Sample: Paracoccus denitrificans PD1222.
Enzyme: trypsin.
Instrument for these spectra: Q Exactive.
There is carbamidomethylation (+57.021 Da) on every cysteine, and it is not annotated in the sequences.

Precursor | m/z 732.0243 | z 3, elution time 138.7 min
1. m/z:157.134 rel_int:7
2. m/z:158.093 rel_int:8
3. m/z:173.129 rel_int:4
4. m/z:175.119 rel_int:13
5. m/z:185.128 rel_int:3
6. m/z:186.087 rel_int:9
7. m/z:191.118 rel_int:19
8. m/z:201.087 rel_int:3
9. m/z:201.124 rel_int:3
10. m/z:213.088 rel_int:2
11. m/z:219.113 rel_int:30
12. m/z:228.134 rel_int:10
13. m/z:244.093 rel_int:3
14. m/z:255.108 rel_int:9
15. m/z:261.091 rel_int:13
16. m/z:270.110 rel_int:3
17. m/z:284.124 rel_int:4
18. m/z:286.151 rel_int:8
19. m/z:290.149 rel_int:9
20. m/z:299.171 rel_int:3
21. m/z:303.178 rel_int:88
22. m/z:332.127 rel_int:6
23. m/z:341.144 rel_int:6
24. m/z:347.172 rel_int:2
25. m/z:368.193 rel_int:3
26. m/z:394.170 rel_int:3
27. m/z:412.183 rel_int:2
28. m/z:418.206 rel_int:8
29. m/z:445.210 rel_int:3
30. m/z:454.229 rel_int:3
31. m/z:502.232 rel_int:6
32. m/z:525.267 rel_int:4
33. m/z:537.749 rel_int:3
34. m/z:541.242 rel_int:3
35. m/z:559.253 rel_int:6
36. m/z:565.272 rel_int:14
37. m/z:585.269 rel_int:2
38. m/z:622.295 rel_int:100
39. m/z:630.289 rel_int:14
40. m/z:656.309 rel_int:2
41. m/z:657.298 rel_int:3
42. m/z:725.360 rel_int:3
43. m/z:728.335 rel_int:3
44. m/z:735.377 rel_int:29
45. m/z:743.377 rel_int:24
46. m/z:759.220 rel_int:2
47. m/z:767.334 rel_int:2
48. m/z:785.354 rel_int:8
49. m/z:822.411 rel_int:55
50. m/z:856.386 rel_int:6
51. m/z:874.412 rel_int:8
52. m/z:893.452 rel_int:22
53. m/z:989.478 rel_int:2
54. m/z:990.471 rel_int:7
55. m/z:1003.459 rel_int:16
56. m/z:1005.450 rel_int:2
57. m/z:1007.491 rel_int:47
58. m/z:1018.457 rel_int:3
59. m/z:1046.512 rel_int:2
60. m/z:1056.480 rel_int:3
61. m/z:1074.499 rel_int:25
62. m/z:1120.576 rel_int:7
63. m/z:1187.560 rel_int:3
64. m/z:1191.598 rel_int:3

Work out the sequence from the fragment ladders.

A neutral mass of 2193.051 Da follows from the precursor at m/z 732.0243 with charge 3+.

y series, read from the C-terminus, beginning at water plus a proton (19.018):
y1 175.119: +156.101 = R
y2 303.178: +128.059 = Q
y3 418.206: +115.028 = D
y4 565.272: +147.066 = F
y5 622.295: +57.023 = G
y6 735.377: +113.082 = L/I
y7 822.411: +87.034 = S
y8 893.452: +71.041 = A
y9 1007.491: +114.039 = N
y10 1120.576: +113.085 = L/I
y11 1191.598: +71.022 = A
What remains between the final y ion and the whole peptide (MH+)? 1002.46 = residues not identified by this step

Series: b; read from: N-terminus; start: a proton (1.007):
b2 219.113: +218.106 = a mass that would fit A + F
b3 290.149: +71.036 = A
b4 347.172: +57.023 = G
b6 559.253: +212.081 = a mass that would fit D + P
b7 630.289: +71.036 = A
b8 743.377: +113.088 = L/I
b9 874.412: +131.035 = M
b10 1003.459: +129.047 = E
b11 1074.499: +71.040 = A

Reading, N- to C-terminus: <218.106>AG<212.081>ALMEALNASLGFDQR (unresolved stretches are given as masses). Read L as L or I.

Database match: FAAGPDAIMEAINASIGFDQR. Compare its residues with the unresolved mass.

218.106: FA, 218.106 by calculation
212.081: PD, 212.080 by calculation
Peptide mass: 2193.052 Da (calculated).

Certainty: 0.99
Assignments: 175.119 = y1; 303.178 = y2; 418.206 = y3; 565.272 = y4; 622.295 = y5; 735.377 = y6; 368.193 = y6 2+; 822.411 = y7; 893.452 = y8; 1007.491 = y9; 1120.576 = y10; 1191.598 = y11; 219.113 = b2; 290.149 = b3; 347.172 = b4; 559.253 = b6; 630.289 = b7; 743.377 = b8; 874.412 = b9; 1003.459 = b10; 1074.499 = b11; 158.093 = y1-NH3; 286.151 = y2-NH3; 989.478 = y9-H2O; 990.471 = y9-NH3; 541.242 = b6-H2O; 725.360 = b8-H2O; 1056.480 = b11-H2O; 191.118 = a2; 157.134 = int(AI-CO); 173.129 = int(SI-CO); 185.128 = int(AI); 186.087 = int(NA); 201.087 = int(EA); 201.124 = int(SI); 213.088 = int(PD); 228.134 = int(IN); 244.093 = int(DQ); 261.091 = int(ME); 270.110 = int(GPD); 284.124 = int(PDA); 299.171 = int(AIN); 332.127 = int(MEA); 341.144 = int(AGPD); 445.210 = int(AIME)